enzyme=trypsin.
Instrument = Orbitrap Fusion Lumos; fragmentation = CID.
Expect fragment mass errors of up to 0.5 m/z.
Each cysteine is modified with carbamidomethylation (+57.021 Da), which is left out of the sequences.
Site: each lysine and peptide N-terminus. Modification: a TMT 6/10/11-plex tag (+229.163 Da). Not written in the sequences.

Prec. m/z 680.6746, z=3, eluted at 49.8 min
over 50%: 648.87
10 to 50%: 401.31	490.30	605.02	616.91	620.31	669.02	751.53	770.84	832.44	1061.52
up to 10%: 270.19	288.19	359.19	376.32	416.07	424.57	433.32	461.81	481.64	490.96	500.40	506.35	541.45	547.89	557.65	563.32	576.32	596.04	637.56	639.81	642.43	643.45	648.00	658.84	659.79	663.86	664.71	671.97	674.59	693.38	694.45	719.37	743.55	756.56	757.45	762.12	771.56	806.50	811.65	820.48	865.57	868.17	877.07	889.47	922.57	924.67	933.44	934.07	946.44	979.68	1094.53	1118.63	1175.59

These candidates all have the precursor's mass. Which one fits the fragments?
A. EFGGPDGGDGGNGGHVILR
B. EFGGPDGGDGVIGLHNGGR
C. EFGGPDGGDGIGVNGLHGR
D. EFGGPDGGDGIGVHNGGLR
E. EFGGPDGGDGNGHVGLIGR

Answer A: EFGGPDGGDGGNGGHVILR. The counts of b and y ions that match are 31 for A, 19 for B, 20 for C, 21 for D and 20 for E.

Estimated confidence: 99%
Identified fragments: 270.19 -> y2-H2O | 288.19 -> y2 | 376.32 -> y7++ | 401.31 -> y3 | 433.32 -> y8++ | 461.81 -> y9++ | 490.30 -> y10++ | 500.40 -> y4 | 506.35 -> b2 | 547.89 -> y11++ | 563.32 -> b3 | 576.32 -> y12++ | 605.02 -> y13++ | 620.31 -> b4 | 637.56 -> y5 | 694.45 -> y6 | 751.53 -> y7 | 770.84 -> b15++ | 820.48 -> b16++ | 832.44 -> b6 | 865.57 -> y8 | 877.07 -> b17++ | 889.47 -> b7 | 922.57 -> y9 | 933.44 -> b18++ | 946.44 -> b8 | 979.68 -> y10 | 1061.52 -> b9 | 1094.53 -> y11 | 1118.63 -> b10 | 1175.59 -> b11